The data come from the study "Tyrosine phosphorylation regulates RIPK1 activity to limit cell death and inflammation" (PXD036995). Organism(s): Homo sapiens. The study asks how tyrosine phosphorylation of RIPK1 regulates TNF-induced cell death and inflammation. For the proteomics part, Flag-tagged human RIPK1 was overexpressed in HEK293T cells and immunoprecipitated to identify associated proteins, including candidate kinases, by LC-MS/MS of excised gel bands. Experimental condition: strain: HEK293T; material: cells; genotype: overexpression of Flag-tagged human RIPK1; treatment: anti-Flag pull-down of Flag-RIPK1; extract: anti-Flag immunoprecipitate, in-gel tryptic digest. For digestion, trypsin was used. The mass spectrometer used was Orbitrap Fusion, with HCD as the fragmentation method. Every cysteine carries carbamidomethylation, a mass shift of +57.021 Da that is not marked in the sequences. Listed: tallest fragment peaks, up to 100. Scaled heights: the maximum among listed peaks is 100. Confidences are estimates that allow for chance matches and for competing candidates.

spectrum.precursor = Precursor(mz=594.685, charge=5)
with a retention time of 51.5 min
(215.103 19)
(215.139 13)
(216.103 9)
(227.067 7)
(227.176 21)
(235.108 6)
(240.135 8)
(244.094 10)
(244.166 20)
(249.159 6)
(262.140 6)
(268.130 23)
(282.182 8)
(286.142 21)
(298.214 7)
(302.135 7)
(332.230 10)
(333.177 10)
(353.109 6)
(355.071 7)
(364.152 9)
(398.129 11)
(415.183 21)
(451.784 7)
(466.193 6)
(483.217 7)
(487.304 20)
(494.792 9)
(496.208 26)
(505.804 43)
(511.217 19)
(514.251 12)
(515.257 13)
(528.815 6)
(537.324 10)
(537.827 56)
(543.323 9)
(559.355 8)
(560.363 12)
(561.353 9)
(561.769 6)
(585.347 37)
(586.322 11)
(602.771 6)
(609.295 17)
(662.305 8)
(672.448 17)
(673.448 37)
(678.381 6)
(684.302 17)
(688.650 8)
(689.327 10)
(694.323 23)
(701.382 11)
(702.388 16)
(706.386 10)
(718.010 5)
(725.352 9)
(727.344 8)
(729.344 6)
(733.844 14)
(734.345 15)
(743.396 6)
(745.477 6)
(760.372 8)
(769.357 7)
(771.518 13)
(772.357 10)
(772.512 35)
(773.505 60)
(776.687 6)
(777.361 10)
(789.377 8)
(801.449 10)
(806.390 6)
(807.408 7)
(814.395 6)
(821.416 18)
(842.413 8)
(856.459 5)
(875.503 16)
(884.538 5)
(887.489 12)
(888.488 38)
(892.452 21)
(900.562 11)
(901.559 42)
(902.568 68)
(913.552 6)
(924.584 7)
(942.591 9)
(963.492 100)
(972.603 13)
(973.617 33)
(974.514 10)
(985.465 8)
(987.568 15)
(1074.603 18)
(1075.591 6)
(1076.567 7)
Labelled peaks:
262.140 → y2 +DK
333.177 → y3 +A
496.208 → y4 +M(diox)
609.295 → y5 +I
772.357 → y6 +Y
985.465 → y8 +NV
561.769 → y9^2 +H
662.305 → y11^2 +NS
776.687 → y19^3
814.395 → y20^3 +L
227.067 → b2-18
398.129 → b4-18
511.217 → b5-18
733.844 → b13-17^2
734.345 → b13-17^2 M+1
Shortlist:
  EDGNILGHKLEYNYNSHNVYIM(diox)ADK - 40%
Neutral mass: 2968.389 Da